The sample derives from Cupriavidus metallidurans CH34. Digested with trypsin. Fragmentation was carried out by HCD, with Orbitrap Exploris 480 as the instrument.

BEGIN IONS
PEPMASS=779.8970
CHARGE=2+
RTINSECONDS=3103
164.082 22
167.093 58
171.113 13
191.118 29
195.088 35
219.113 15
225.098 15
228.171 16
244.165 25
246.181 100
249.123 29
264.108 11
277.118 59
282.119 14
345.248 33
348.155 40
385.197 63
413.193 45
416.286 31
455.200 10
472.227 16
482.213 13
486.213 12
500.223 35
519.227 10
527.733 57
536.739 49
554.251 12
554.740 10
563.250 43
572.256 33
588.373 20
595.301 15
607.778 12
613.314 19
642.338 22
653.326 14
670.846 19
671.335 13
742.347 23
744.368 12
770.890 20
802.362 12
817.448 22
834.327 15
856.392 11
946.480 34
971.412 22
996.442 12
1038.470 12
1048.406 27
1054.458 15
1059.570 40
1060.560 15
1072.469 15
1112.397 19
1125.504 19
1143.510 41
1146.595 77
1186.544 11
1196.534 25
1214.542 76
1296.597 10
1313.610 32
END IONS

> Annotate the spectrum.
  246.181 y2
  345.248 y3
  416.286 y4
  588.373 y6
  817.448 y8
  946.480 y9
  1059.570 y10
  1146.595 y11
  642.338 y12^2+
  670.846 y13^2+
  744.368 y14^2+
  219.113 b2
  413.193 b4
  500.223 b5
  613.314 b6
  742.347 b7
  856.392 b8
  971.412 b9
  486.213 b9^2+
  1072.469 b10
  536.739 b10^2+
  1143.510 b11
  572.256 b11^2+
  1214.542 b12
  607.778 b12^2+
  1313.610 b13
  228.171 y2-18
  482.213 b5-18
  595.301 b6-18
  1054.458 b10-18
  527.733 b10-18^2+
  1125.504 b11-18
  563.250 b11-18^2+
  1196.534 b12-18
  1296.597 b13-17
  191.118 a2
  385.197 a4
  472.227 a5
  1186.544 a12
  770.890 precursor-18^2+
  167.093 internal GH-28
  171.113 internal AV
  195.088 internal GH
  225.098 internal HS
  264.108 internal GHS-18
  282.119 internal GHS

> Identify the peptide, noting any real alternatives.
AFGHSLENDTAAVVK
Confidence: very high